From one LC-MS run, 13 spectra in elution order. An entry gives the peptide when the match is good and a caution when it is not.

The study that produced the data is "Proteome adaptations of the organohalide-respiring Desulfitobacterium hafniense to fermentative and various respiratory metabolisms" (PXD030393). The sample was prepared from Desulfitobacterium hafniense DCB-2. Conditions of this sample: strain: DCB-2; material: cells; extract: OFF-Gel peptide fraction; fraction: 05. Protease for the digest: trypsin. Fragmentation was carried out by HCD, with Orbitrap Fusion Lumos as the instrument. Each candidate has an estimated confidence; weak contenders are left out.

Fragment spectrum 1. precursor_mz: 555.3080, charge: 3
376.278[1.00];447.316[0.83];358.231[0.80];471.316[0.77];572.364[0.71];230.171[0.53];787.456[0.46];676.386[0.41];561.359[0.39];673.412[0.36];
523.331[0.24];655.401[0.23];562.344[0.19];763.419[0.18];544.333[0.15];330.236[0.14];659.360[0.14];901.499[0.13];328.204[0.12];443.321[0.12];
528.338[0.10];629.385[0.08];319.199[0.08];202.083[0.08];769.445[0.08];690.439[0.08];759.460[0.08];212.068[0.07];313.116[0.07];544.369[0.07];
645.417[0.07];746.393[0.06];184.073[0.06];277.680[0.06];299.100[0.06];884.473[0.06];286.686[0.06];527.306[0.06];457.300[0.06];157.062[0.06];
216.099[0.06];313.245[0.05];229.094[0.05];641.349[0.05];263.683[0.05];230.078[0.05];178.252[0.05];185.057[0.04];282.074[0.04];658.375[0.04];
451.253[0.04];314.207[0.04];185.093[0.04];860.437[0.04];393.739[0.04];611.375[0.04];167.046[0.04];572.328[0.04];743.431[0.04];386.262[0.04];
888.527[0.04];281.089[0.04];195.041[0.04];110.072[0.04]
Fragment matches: 376.278 -> y1, 447.316 -> y2, 562.344 -> y3, 676.386 -> y4, 763.419 -> y5, 358.231 -> b1, 471.316 -> b2, 572.364 -> b3, 673.412 -> b4, 787.456 -> b5, 901.499 -> b6, 544.333 -> y3-H2O, 658.375 -> y4-H2O, 659.360 -> y4-NH3, 746.393 -> y5-NH3, 860.437 -> y6-NH3, 655.401 -> b4-H2O, 769.445 -> b5-H2O, 884.473 -> b6-NH3, 330.236 -> a1, 443.321 -> a2, 544.369 -> a3, 645.417 -> a4, 759.460 -> a5, 184.073 -> internal NS-H2O, 202.083 -> internal NS, 216.099 -> internal TN, 229.094 -> internal NN, 230.078 -> internal NN[Deamidated], 230.171 -> tag ion
Putative peptide: [TMT6plex]-QLTTNNSNN[Deamidated]AK[TMT6plex] [0.55]; or [TMT6plex]-QLTTNNSN[Deamidated]NAK[TMT6plex] [0.45]

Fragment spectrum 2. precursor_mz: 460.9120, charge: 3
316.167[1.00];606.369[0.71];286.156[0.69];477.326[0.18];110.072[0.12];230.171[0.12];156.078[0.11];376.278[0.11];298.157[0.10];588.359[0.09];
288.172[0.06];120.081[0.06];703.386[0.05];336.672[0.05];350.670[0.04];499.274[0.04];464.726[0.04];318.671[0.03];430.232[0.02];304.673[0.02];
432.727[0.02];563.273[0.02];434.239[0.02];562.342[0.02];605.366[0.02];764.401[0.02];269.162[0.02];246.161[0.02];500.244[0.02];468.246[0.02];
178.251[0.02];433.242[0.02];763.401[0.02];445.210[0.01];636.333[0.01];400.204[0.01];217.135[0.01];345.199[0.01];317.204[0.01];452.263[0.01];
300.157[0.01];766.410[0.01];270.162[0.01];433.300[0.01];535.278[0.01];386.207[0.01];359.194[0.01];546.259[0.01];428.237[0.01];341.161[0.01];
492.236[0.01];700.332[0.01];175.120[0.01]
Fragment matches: 156.078 -> y1, 269.162 -> y2, 345.199 -> b1, 492.236 -> b2, 563.273 -> b3, 700.332 -> b4, 350.670 -> b4^2+, 400.204 -> b5^2+, 464.726 -> b6^2+, 500.244 -> b7^2+, 428.237 -> b2-CH4SO, 499.274 -> b3-CH4SO, 636.333 -> b4-CH4SO, 317.204 -> a1, 535.278 -> a3, 110.072 -> imm(H), 230.171 -> tag ion
Putative peptide: [TMT6plex]-DM[Oxidation]AHVEAIIH [0.90]
Order not fixed by the main ion series: none

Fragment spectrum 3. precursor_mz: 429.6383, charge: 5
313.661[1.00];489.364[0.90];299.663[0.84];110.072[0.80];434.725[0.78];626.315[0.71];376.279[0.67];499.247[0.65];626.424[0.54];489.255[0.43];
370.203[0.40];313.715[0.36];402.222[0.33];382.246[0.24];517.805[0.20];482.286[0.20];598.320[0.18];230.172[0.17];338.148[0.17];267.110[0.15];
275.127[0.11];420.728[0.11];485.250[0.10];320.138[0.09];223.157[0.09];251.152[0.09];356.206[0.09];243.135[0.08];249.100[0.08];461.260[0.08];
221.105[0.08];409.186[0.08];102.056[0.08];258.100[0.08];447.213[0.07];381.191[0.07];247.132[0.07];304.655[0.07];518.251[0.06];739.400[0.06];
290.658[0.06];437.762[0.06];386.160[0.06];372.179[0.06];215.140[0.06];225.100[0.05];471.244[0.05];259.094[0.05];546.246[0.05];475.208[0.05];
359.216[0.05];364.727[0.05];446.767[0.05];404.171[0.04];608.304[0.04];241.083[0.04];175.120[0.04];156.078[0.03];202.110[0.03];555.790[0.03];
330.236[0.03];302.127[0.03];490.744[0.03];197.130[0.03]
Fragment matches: 376.279 -> y1, 489.364 -> y2, 626.424 -> y3, 313.715 -> y3^2+, 382.246 -> y4^2+, 446.767 -> y5^2+, 482.286 -> y6^2+, 517.805 -> y7^2+, 402.222 -> b2, 489.255 -> b3, 626.315 -> b4, 313.661 -> b4^2+, 739.400 -> b5, 370.203 -> b5^2+, 434.725 -> b6^2+, 499.247 -> b7^2+, 555.790 -> b8^2+, 437.762 -> y5-H2O^2+, 471.244 -> b3-H2O, 608.304 -> b4-H2O, 304.655 -> b4-H2O^2+, 461.260 -> a3, 598.320 -> a4, 215.140 -> internal LE-CO, 223.157 -> internal HL-CO, 225.100 -> internal SH, 241.083 -> internal EE-H2O, 243.135 -> internal LE, 247.132 -> internal HH-CO, 249.100 -> internal EH-H2O, 251.152 -> internal HL, 259.094 -> internal EE, 267.110 -> internal EH, 275.127 -> internal HH, 320.138 -> internal AEH-H2O, 338.148 -> internal AEH, 372.179 -> internal LEE, 386.160 -> internal EHH-H2O, 404.171 -> internal EHH, 409.186 -> internal AAEH, 475.208 -> internal AEHH, 102.056 -> imm(E), 110.072 -> imm(H), 230.172 -> tag ion
Putative peptide: [TMT6plex]-GDSHLEEIAAEHHLK[TMT6plex] [0.99]
Order not fixed by the main ion series: G1-D2

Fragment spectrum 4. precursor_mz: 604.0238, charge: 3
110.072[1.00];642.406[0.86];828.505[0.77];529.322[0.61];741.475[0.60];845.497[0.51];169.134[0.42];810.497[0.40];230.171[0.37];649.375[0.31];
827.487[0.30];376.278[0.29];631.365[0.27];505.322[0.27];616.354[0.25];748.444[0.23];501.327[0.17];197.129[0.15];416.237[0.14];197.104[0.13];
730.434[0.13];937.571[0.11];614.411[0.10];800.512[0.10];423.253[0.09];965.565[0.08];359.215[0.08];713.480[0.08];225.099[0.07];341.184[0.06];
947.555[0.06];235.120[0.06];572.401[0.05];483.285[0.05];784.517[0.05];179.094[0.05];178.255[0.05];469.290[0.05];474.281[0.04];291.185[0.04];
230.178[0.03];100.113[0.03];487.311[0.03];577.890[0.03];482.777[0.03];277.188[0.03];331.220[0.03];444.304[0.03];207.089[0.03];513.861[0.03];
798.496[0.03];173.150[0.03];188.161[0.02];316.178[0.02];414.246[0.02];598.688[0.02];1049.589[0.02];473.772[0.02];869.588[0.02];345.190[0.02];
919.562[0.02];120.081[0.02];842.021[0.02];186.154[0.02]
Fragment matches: none made
Putative peptide: no peptide assigned

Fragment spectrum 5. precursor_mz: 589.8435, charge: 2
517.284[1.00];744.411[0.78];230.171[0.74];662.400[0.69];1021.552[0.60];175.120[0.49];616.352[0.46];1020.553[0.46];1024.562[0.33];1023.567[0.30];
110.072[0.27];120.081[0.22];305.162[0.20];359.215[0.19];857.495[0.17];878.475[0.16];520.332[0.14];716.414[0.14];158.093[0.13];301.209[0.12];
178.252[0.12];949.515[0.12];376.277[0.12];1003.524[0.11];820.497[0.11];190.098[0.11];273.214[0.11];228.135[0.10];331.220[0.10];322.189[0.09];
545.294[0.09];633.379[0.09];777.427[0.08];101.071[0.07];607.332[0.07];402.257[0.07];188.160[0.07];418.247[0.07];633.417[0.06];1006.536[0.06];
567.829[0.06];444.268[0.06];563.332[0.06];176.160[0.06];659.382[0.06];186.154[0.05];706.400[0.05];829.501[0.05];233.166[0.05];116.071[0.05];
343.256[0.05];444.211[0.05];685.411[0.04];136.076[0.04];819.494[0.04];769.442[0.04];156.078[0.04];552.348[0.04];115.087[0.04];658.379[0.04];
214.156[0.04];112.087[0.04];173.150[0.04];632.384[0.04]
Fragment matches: 175.120 -> y1, 322.189 -> y2, 563.332 -> y4, 662.400 -> y5, 777.427 -> y6, 878.475 -> y7, 301.209 -> b1, 402.257 -> b2, 517.284 -> b3, 616.352 -> b4, 744.411 -> b5, 857.495 -> b6, 158.093 -> y1-NH3, 305.162 -> y2-NH3, 418.247 -> y3-NH3, 273.214 -> a1, 716.414 -> a5, 829.501 -> a6, 228.135 -> internal VQ, 444.211 -> internal TDVQ, 101.071 -> imm(Q), 112.087 -> imm(R-NH3), 120.081 -> imm(F), 230.171 -> tag ion
Putative peptide: [TMT6plex]-ATDVQIFR [0.99]
Order not fixed by the main ion series: none

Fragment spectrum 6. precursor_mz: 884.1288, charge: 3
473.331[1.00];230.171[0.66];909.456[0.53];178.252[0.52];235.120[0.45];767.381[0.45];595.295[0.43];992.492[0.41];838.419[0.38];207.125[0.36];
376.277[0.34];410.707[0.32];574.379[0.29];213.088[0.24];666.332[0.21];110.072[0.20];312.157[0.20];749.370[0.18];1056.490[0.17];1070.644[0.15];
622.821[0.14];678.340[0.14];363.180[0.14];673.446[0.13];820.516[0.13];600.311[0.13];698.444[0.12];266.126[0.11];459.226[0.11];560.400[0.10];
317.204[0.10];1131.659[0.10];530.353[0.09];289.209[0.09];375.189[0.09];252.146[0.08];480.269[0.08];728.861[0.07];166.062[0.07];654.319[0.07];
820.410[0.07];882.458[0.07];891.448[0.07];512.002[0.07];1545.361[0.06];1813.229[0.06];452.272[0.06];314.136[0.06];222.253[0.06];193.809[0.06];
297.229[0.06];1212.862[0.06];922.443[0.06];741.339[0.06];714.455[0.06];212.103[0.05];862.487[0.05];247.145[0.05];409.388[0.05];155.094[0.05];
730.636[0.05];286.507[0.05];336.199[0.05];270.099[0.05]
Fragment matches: 376.277 -> y1, 473.331 -> y2, 574.379 -> y3, 673.446 -> y4, 820.516 -> y5, 1131.659 -> y8, 317.204 -> b1, 480.269 -> b2, 595.295 -> b3, 666.332 -> b4, 767.381 -> b5, 838.419 -> b6, 909.456 -> b7, 1056.490 -> b8, 749.370 -> b5-H2O, 820.410 -> b6-H2O, 891.448 -> b7-H2O, 992.492 -> b8-CH4SO, 289.209 -> a1, 452.272 -> a2, 207.125 -> internal PH-CO, 213.088 -> internal PD, 235.120 -> internal PH, 247.145 -> internal VF, 266.126 -> internal HQ, 312.157 -> internal PDV, 314.136 -> internal TPD, 363.180 -> internal PHQ, 459.226 -> internal PDVF, 110.072 -> imm(H), 230.171 -> tag ion
Putative peptide: [TMT6plex]-SYDATAAM[Oxidation]PHQTPDVFVTPK[TMT6plex] [0.98]
Order not fixed by the main ion series: P9-T12, P13-V15

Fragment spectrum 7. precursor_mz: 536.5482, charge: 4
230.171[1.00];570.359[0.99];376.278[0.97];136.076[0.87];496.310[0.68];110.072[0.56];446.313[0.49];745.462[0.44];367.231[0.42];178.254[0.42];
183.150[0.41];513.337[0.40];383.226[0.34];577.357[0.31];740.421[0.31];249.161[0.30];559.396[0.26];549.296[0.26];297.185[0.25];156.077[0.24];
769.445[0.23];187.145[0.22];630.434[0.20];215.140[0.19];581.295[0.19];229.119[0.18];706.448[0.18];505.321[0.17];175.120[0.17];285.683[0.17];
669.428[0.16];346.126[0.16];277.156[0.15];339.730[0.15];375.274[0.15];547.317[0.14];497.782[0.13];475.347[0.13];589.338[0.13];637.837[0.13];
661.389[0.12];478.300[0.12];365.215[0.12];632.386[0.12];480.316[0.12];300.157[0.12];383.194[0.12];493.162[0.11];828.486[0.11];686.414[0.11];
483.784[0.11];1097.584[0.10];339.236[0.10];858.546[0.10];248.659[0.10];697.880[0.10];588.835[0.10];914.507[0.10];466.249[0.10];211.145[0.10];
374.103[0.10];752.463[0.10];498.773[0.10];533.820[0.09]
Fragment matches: 376.278 -> y1, 513.337 -> y2, 570.359 -> y3, 285.683 -> y3^2+, 669.428 -> y4, 466.249 -> y6^2+, 581.295 -> y8^2+, 637.837 -> y9^2+, 383.226 -> b1, 496.310 -> b2, 248.659 -> b2^2+, 297.185 -> b3^2+, 706.448 -> b4, 752.463 -> y5-CH4SO, 1097.584 -> y8-CH4SO, 549.296 -> y8-CH4SO^2+, 478.300 -> b2-H2O, 346.126 -> internal TED, 493.162 -> internal TEDM[Oxidation], 110.072 -> imm(H), 136.076 -> imm(Y), 230.171 -> tag ion
Putative peptide: [TMT6plex]-H[Oxidation]IPIYITEDM[Oxidation]VGHK[TMT6plex] [0.70]

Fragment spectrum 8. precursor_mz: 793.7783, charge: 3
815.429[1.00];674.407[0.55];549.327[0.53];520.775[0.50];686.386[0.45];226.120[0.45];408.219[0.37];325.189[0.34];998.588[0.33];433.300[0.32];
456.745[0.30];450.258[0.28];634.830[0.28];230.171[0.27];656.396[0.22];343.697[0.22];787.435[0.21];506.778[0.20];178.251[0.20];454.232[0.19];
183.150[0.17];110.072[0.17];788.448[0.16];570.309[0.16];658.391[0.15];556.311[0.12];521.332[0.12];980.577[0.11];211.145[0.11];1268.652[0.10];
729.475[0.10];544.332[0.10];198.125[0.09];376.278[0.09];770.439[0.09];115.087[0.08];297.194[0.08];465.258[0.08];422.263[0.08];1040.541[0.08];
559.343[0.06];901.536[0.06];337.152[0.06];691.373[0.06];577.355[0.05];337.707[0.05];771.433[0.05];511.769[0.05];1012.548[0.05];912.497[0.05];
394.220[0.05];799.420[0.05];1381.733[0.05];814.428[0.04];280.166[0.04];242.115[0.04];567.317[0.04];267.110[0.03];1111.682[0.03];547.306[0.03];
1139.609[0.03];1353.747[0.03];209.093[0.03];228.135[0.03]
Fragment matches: 376.278 -> y1, 433.300 -> y2, 674.407 -> y4, 337.707 -> y4^2+, 788.448 -> y5, 901.536 -> y6, 998.588 -> y7, 1111.682 -> y8, 450.258 -> b2, 549.327 -> b3, 686.386 -> b4, 343.697 -> b4^2+, 815.429 -> b5, 408.219 -> b5^2+, 456.745 -> b6^2+, 1040.541 -> b7, 520.775 -> b7^2+, 1139.609 -> b8, 570.309 -> b8^2+, 1268.652 -> b9, 634.830 -> b9^2+, 1381.733 -> b10, 691.373 -> b10^2+, 544.332 -> y3-NH3, 656.396 -> y4-H2O, 511.769 -> b7-H2O^2+, 787.435 -> b12-H2O^2+, 422.263 -> a2, 521.332 -> a3, 658.391 -> a4, 1012.548 -> a7, 1353.747 -> a10, 183.150 -> internal LP-CO, 198.125 -> internal PQ-CO, 211.145 -> internal LP, 226.120 -> internal PQ, 228.135 -> internal QV, 242.115 -> internal P[Oxidation]Q, 267.110 -> internal HE, 325.189 -> internal PQV, 454.232 -> internal EPQV, 567.317 -> internal PQVEL, 110.072 -> imm(H), 230.171 -> tag ion
Putative peptide: [TMT6plex]-GYVHEPQVELPLNP[Oxidation]QGK[TMT6plex] [0.60]

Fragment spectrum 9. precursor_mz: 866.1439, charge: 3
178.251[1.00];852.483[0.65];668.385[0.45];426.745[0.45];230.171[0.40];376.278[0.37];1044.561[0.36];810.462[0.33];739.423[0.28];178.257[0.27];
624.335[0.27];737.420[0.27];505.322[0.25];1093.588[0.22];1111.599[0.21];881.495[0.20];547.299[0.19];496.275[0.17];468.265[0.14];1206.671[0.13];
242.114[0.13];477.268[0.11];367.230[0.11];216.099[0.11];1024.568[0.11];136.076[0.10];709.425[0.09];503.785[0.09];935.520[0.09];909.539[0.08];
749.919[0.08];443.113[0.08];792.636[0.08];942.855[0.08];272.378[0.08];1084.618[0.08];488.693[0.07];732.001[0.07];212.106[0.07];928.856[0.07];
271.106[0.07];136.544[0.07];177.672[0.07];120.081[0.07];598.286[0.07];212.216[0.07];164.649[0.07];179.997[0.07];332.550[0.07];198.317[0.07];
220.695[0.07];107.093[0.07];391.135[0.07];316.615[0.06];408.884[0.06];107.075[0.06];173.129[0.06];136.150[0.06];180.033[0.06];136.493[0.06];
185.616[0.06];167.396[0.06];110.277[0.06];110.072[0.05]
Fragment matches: none made
Putative peptide: no peptide assigned

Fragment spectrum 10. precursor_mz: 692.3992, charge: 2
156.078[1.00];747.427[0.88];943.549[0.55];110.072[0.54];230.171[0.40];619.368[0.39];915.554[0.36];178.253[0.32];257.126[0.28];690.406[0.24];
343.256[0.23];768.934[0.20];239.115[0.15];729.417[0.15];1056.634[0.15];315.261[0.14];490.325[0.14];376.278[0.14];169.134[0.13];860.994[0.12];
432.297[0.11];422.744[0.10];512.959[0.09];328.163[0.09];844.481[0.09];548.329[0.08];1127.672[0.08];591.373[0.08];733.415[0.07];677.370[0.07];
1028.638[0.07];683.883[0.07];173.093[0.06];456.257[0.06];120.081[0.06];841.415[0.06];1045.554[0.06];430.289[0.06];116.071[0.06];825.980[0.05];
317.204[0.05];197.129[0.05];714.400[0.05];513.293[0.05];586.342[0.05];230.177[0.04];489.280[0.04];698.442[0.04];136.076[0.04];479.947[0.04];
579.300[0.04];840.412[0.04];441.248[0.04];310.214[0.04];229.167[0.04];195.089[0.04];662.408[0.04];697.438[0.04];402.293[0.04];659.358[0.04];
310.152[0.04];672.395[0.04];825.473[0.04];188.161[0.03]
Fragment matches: 156.078 -> y1, 257.126 -> y2, 328.163 -> y3, 441.248 -> y4, 343.256 -> b1, 490.325 -> b2, 619.368 -> b3, 690.406 -> b4, 747.427 -> b5, 844.481 -> b6, 943.549 -> b7, 1056.634 -> b8, 1127.672 -> b9, 239.115 -> y2-H2O, 310.152 -> y3-H2O, 672.395 -> b4-H2O, 729.417 -> b5-H2O, 315.261 -> a1, 591.373 -> a3, 662.408 -> a4, 915.554 -> a7, 1028.638 -> a8, 683.883 -> p-NH3^2+, 169.134 -> internal PV-CO, 173.093 -> internal AT, 197.129 -> internal PV, 310.214 -> internal PVI, 110.072 -> imm(H), 120.081 -> imm(F), 230.171 -> tag ion
Putative peptide: [TMT6plex]-IFEAGPVIATH [0.99]
Order not fixed by the main ion series: none

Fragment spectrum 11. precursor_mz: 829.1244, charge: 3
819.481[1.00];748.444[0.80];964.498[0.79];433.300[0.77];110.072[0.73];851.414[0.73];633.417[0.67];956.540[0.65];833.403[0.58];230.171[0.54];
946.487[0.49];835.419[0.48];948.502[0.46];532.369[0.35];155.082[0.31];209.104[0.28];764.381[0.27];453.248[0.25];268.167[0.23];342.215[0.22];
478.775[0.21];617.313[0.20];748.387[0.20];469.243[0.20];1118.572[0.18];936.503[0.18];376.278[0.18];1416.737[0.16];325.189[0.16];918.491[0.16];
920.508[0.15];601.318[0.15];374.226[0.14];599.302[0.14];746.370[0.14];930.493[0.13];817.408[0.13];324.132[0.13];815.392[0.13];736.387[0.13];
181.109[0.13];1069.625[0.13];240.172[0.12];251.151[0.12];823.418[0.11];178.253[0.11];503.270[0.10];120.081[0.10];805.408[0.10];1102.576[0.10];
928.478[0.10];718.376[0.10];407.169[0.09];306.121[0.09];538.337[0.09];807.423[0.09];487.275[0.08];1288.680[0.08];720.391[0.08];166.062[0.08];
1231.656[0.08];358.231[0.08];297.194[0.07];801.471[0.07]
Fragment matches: 376.278 -> y1, 433.300 -> y2, 532.369 -> y3, 633.417 -> y4, 748.444 -> y5, 819.481 -> y6, 956.540 -> y7, 478.775 -> y7^2+, 1069.625 -> y8, 358.231 -> b1, 487.275 -> b2, 601.318 -> b3, 748.387 -> b4, 835.419 -> b5, 948.502 -> b6, 1118.572 -> b8, 1231.656 -> b9, 1288.680 -> b10, 1416.737 -> b11, 801.471 -> y6-H2O, 817.408 -> b5-H2O, 930.493 -> b6-H2O, 720.391 -> a4, 807.423 -> a5, 920.508 -> a6, 181.109 -> internal HA-CO, 209.104 -> internal HA, 251.151 -> internal IH, 324.132 -> internal HAD, 469.243 -> internal P[Oxidation]GLGQ, 110.072 -> imm(H), 120.081 -> imm(F), 230.171 -> tag ion
Putative peptide: [TMT6plex]-QENFSLP[Oxidation]GLGQIHADTVGK[TMT6plex] [0.60]

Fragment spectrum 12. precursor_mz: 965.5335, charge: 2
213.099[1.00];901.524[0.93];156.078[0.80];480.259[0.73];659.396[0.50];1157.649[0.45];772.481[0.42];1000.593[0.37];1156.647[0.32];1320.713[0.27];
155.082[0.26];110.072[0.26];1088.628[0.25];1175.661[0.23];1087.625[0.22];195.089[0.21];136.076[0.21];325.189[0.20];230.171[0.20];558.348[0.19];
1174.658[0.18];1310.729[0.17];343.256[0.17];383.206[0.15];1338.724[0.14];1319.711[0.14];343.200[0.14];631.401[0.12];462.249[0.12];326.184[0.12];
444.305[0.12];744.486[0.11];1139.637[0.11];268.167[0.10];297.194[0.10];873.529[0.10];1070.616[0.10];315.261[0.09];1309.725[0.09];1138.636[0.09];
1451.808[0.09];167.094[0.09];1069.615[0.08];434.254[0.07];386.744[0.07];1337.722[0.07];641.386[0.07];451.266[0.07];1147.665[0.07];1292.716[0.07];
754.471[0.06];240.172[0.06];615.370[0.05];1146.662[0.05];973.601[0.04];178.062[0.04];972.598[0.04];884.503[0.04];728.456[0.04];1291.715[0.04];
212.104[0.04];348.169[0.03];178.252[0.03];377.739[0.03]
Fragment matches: 156.078 -> y1, 213.099 -> y2, 326.184 -> y3, 383.206 -> y4, 480.259 -> y5, 343.256 -> b1, 444.305 -> b2, 558.348 -> b3, 659.396 -> b4, 772.481 -> b5, 901.524 -> b6, 1000.593 -> b7, 1087.625 -> b8, 1174.658 -> b9, 1337.722 -> b10, 195.089 -> y2-H2O, 641.386 -> b4-H2O, 754.471 -> b5-H2O, 884.503 -> b6-NH3, 1069.615 -> b8-H2O, 1156.647 -> b9-H2O, 1319.711 -> b10-H2O, 315.261 -> a1, 631.401 -> a4, 744.486 -> a5, 873.529 -> a6, 972.598 -> a7, 1146.662 -> a9, 1309.725 -> a10, 155.082 -> internal PG, 268.167 -> internal IPG, 325.189 -> internal PGIG, 110.072 -> imm(H), 136.076 -> imm(Y), 230.171 -> tag ion, 973.601 -> a7 iso1, 1070.616 -> b8-H2O iso1, 1088.628 -> b8 iso1, 1147.665 -> a9 iso1, 1157.649 -> b9-H2O iso1, 1175.661 -> b9 iso1
Putative peptide: [TMT6plex]-LTNTIEVSSYIPGIGH [0.99]
Order not fixed by the main ion series: none

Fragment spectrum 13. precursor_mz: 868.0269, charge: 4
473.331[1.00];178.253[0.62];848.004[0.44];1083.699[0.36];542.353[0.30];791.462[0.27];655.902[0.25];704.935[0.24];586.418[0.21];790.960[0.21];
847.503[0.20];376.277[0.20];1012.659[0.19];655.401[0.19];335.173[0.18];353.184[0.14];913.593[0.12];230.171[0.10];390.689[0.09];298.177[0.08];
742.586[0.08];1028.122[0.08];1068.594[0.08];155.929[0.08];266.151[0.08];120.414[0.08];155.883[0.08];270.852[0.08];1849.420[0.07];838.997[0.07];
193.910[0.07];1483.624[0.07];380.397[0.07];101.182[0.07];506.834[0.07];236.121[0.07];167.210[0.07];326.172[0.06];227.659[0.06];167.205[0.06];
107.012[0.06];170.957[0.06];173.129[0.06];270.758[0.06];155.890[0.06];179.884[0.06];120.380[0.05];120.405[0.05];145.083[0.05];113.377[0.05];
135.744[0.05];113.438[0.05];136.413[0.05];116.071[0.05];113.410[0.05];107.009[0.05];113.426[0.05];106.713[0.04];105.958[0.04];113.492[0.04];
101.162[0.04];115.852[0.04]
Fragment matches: 376.277 -> y1, 473.331 -> y2, 586.418 -> y3, 913.593 -> b5, 1012.659 -> b6, 506.834 -> b6^2+, 1083.699 -> b7, 542.353 -> b7^2+, 655.401 -> b9^2+, 704.935 -> b10^2+, 790.960 -> b12^2+, 847.503 -> b13^2+, 838.997 -> b13-NH3^2+, 266.151 -> internal PPA, 298.177 -> internal PSL, 326.172 -> internal PEV, 353.184 -> internal PPAS, 230.171 -> tag ion, 655.902 -> b9^2+ iso1, 791.462 -> b12^2+ iso1
Putative peptide: [TMT6plex]-K[TMT6plex]TPGAVAPEVN[Deamidated]GLPPASITNPSLVIIPK[TMT6plex] [0.90]
Order not fixed by the main ion series: K1-A5, P8-E9, N11-G12, P14-I25